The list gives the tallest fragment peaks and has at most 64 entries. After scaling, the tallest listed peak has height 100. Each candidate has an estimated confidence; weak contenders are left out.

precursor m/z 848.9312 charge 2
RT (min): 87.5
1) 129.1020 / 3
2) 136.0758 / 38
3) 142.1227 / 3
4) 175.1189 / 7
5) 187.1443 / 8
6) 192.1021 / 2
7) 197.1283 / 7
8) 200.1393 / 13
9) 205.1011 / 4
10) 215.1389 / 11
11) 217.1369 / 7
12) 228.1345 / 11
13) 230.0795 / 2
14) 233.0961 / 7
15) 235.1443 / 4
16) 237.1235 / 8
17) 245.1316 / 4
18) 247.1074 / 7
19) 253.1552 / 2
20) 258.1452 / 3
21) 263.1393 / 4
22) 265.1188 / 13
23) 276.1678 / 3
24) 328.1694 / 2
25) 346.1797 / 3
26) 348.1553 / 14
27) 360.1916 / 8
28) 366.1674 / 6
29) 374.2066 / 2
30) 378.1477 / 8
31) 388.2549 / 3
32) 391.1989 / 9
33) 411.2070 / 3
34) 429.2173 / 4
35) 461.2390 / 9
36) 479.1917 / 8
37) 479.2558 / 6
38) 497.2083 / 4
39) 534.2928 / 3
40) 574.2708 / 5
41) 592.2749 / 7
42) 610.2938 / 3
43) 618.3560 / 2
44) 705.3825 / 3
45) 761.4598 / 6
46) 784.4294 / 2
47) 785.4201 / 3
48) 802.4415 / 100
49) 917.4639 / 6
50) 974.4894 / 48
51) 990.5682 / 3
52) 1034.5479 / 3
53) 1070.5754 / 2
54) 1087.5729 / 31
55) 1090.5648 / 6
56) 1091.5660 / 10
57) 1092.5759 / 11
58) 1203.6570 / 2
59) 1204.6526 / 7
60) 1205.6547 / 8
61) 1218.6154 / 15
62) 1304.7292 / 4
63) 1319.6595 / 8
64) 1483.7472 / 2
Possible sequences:
#1 ITYTMIGDPSQTLTR (prob. 99%)
PTMs: none | Theoretical neutral mass: 1695.8502 Da | Explained intensity: 71% | Cleavages seen: 11 of 14 | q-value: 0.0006 | Precursor neutral mass: 1695.848 Da | Residues the ladder does not order: I1-T2, Q11-L13
Peak identities: 136.0758 imm(Y), 175.1189 y1, 187.1443 a2, 197.1283 b2-H2O, 205.1011 internal-TM-CO, 215.1389 b2, 217.1369 internal-MI-CO, 233.0961 internal-TM, 237.1235 internal-TY-CO, 245.1316 internal-MI, 247.1074 internal-TY-H2O, 265.1188 internal-TY, 276.1678 y2, 328.1694 internal-TMI-H2O, 346.1797 internal-TMI, 348.1553 internal-TYT-H2O, 360.1916 b3-H2O, 366.1674 internal-TYT, 461.2390 b4-H2O, 497.2083 internal-TYTM, 592.2749 b5-H2O, 610.2938 b5, 618.3560 y5, 705.3825 y6, 784.4294 y7-H2O, 785.4201 y7-NH3, 802.4415 y7, 917.4639 y8, 974.4894 y9, 1087.5729 y10, 1218.6154 y11, 1319.6595 y12

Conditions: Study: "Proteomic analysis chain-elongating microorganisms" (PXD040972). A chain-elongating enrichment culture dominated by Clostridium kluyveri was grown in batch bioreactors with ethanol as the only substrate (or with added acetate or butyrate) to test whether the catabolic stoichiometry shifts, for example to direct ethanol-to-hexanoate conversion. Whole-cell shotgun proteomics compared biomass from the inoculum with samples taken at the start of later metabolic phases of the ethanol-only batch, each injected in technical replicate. Conditions of this sample: organism: Clostridium kluyveri-dominated enrichment culture; material: cell pellet; medium: mineral medium. Proteins were subjected to digestion with trypsin. Instrument: Q Exactive; fragmentation: HCD.